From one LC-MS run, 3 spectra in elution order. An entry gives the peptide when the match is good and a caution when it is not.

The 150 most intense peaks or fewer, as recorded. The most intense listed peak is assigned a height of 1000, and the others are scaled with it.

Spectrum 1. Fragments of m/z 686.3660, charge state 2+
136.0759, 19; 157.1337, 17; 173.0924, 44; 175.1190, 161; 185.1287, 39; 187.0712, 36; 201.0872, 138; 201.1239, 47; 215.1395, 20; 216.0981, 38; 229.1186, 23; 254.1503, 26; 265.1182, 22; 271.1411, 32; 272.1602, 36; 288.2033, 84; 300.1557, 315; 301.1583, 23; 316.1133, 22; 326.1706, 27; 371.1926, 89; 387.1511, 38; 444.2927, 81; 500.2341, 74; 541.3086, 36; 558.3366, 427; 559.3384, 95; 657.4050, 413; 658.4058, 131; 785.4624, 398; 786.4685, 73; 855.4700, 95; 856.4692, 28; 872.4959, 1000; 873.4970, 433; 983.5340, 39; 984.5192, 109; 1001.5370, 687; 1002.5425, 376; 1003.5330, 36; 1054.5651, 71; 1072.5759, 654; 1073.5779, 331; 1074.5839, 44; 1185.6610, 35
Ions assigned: y1 +R (175.1190) | y2 +L (288.2033) | y3 +K[+27.9949] (444.2927) | y4 +N (558.3366) | y5 +V (657.4050) | y6 +Q (785.4624) | y7 +S (872.4959) | y8 +E (1001.5370) | y9 +A (1072.5759) | y10 +I (1185.6610) | b2 +AD (187.0712) | b3 +I (300.1557) | b4 +A (371.1926) | b5 +E (500.2341) | y4-NH3 (541.3086) | y7-NH3 (855.4700) | y8-H2O (983.5340) | y8-NH3 (984.5192) | y9-H2O (1054.5651) | a3 (272.1602) | IA-CO internal (157.1337) | AE-CO internal (173.0924) | IA internal (185.1287) | AE internal (201.0872) | DI-CO internal (201.1239) | SQ internal (216.0981) | DI internal (229.1186) | NK[+27.9949] internal (271.1411) | b3 M+1 (301.1583) | y4 M+1 (559.3384) | y5 M+1 (658.4058) | y6 M+1 (786.4685) | y7-NH3 M+1 (856.4692) | y7 M+1 (873.4970) | y8 M+1 (1002.5425) | y9 M+1 (1073.5779) | y9 M+2 (1074.5839)
First choice: ADIAESQVNK[+27.9949]LR
Estimated confidence: fairly high

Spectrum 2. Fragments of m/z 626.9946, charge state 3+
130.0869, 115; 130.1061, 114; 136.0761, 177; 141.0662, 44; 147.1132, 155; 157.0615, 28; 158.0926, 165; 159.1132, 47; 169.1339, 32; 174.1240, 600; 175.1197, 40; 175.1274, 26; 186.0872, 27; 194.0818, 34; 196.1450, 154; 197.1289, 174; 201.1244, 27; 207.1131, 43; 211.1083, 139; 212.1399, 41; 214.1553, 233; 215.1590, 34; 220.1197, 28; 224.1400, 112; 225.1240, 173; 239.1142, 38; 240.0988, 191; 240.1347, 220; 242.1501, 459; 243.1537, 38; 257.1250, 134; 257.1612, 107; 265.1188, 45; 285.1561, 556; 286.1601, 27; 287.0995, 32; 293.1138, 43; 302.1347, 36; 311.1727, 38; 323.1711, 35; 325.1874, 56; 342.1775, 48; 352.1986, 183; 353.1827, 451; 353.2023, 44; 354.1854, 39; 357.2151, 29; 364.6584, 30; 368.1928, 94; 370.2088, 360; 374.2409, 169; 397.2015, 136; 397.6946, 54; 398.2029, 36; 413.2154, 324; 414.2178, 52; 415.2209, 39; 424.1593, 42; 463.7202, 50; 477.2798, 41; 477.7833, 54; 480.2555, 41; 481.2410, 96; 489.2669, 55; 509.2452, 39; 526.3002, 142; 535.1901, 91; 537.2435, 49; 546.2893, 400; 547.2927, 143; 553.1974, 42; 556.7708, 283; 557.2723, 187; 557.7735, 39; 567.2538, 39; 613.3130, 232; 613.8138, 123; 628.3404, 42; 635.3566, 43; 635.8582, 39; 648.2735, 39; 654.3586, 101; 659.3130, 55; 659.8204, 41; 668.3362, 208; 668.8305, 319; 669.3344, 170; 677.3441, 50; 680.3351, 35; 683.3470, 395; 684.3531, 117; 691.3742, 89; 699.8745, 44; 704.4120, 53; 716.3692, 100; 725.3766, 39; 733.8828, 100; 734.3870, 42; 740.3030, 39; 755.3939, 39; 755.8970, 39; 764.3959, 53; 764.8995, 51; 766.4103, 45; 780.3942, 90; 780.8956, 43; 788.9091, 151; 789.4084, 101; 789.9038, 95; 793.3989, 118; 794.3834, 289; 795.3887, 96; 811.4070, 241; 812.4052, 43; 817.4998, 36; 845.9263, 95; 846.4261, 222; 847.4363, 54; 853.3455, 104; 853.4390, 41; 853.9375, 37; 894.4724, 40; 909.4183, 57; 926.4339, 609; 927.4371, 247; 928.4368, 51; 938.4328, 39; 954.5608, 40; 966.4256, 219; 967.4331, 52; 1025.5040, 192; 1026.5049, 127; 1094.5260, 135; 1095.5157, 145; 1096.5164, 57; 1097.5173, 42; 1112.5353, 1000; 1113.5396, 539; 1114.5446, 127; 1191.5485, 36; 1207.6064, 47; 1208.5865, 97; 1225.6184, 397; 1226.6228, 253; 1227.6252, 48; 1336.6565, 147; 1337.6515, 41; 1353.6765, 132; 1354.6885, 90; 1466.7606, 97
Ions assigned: y1 +K (147.1132) | y3 +NL (374.2409) | y4 +D (489.2669) | y5 +G (546.2893) | y6 +H (683.3470) | y6++ (342.1775) | y7 +Q (811.4070) | y8 +D (926.4339) | y8++ (463.7202) | y9 +V (1025.5040) | y10 +S (1112.5353) | y10++ (556.7708) | y11 +I (1225.6184) | y11++ (613.3130) | y12 +Q (1353.6765) | y12++ (677.3441) | y13 +L (1466.7606) | y13++ (733.8828) | b2 +[+57.0215]-VQ (285.1561) | b3 +Q (413.2154) | b4 +L (526.3002) | b5 +Q (654.3586) | y1-NH3 (130.0869) | y3-NH3 (357.2151) | y7-H2O (793.3989) | y7-NH3 (794.3834) | y7-H2O++ (397.2015) | y7-NH3++ (397.6946) | y10-H2O (1094.5260) | y10-NH3 (1095.5157) | y11-H2O (1207.6064) | y11-NH3 (1208.5865) | y12-NH3 (1336.6565) | y12-H2O++ (668.3362) | y12-NH3++ (668.8305) | y13-NH3++ (725.3766) | y14-H2O++ (788.9091) | a2 (257.1612) | IS internal (201.1244) | QL-CO internal (214.1553) | QL internal (242.1501) | QQ internal (257.1250) | GDN internal (287.0995) | SVD internal (302.1347) | QQL internal (370.2088) | ISVD internal (415.2209) | HGDN internal (424.1593) | QL-CO internal M+1 (215.1590) | QL internal M+1 (243.1537) | b2 M+1 (286.1601) | b3 M+1 (414.2178) | y5 M+1 (547.2927) | y10++ M+1 (557.2723) | y10++ M+2 (557.7735) | y11++ M+1 (613.8138) | y12-NH3++ M+1 (669.3344) | y6 M+1 (684.3531) | y13++ M+1 (734.3870) | y14-H2O++ M+1 (789.4084) | y14-H2O++ M+2 (789.9038) | y7-NH3 M+1 (795.3887) | y7 M+1 (812.4052) | y8 M+1 (927.4371) | y8 M+2 (928.4368) | y9 M+1 (1026.5049) | y10-NH3 M+1 (1096.5164) | y10-NH3 M+2 (1097.5173) | y10 M+1 (1113.5396) | y10 M+2 (1114.5446) | y11 M+1 (1226.6228) | y11 M+2 (1227.6252) | y12-NH3 M+1 (1337.6515) | y12 M+1 (1354.6885)
First choice: [+57.0215]-VQQLQISVDQHGDNLK
Estimated confidence: medium

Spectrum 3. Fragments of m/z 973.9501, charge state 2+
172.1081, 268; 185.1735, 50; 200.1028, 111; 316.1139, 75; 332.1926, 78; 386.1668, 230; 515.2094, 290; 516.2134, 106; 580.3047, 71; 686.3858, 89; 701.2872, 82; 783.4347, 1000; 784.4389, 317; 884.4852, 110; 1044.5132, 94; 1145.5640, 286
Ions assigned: y3 +QGK (332.1926) | y7 (686.3858) | y8 +P (783.4347) | y9 +T (884.4852) | y10 +C[+57.0215] (1044.5132) | y11 +T (1145.5640) | b2 +[+57.0215]-AA (200.1028) | b4 +AD (386.1668) | b5 +E (515.2094) | b6 +W (701.2872) | a2 (172.1081) | ADE internal (316.1139) | PPSGLQ internal (580.3047) | b5 M+1 (516.2134) | y8 M+1 (784.4389)
First choice: [+57.0215]-AAADEWTTC[+57.0215]TPPSGLQGK
Estimated confidence: medium

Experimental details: Sample species: Mus musculus. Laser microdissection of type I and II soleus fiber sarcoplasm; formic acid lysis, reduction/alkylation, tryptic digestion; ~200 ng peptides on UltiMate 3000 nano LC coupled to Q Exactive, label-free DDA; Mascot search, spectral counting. Conditions of this sample: material: soleus muscle fiber sarcoplasm, laser-microdissected; extract: tryptic digest. Proteolytic enzyme: trypsin. Data acquired on Q Exactive.